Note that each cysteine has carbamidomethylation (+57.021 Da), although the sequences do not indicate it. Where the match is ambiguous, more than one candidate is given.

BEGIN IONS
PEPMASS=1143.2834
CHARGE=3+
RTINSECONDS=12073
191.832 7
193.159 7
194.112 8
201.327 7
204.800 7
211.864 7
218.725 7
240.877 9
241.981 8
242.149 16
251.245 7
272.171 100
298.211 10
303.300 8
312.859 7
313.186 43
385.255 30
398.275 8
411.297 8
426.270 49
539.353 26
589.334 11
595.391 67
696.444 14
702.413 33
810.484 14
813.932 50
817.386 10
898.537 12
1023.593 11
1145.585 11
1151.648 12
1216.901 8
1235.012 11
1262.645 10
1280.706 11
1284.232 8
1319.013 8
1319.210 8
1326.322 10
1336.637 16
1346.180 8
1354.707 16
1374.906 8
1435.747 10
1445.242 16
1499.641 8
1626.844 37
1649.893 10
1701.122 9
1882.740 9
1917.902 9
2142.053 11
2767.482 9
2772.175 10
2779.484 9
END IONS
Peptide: LQALIYPVLQALDFNTPSYQQNVNTPILPR via the M+1 peak, probability 60%; LQALIYPVLQ[Deamidated]ALDFNTPSYQQNVNTPILPR, probability 15%; LQALIYPVLQALDFN[Deamidated]TPSYQQNVNTPILPR, probability 15%
Source protein: Neutral cholesterol ester hydrolase 1 (NCEH1, Q6PIU2) | Protein positions: 216-245 | Precursor neutral mass: 3426.828 Da (M+1 peak)
Matched peaks for the first candidate:
mz,ion
242.149,b2
272.171,y2
298.211,int. ALI
313.186,b3
385.255,y3
398.275,a4
426.270,b4
539.353,b5
595.391,y5
696.444,y6
702.413,b6
810.484,y7
813.932,y14++
898.537,b8
1023.593,y9
1151.648,y10
1354.707,y24-NH3++
1435.747,y25-H2O++
1626.844,y14

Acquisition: The sample was prepared from Homo sapiens. Recorded for this sample: material: cells; strain: 143B.TK- and its rho0 derivative (mixed); method: SILAC labelling, Q Exactive; silac mix: rho0 cells versus parental 143B.TK- cells; fraction: pH 5. Proteolysis was carried out with trypsin. Peptides were fragmented with HCD.